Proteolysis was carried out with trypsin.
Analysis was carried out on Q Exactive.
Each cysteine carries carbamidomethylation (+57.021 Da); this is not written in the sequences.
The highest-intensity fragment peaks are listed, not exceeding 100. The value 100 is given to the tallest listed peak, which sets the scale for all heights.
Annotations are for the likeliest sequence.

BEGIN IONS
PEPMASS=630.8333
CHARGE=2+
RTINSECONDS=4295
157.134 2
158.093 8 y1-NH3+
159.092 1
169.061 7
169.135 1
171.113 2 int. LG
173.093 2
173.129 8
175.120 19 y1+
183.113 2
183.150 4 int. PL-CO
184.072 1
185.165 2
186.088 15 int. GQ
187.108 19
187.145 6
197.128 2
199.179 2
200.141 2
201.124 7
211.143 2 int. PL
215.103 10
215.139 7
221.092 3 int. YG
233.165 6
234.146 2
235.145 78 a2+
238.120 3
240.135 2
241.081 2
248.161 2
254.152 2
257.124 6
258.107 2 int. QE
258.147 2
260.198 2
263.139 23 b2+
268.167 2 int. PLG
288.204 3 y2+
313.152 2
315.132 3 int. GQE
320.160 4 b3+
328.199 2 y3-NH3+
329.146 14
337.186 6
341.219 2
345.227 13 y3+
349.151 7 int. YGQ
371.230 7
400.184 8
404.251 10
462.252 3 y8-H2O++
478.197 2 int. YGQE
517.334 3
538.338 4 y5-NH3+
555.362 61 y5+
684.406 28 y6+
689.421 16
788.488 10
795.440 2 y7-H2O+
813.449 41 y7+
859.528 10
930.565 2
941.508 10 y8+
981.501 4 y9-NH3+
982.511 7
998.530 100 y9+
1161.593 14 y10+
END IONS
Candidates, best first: {"VYGQEEPLGLR": "99%"}
Monoisotopic mass: 1259.6510 Da; Share of listed intensity explained: 69%; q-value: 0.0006; Order not shown by the fragments: P7-L8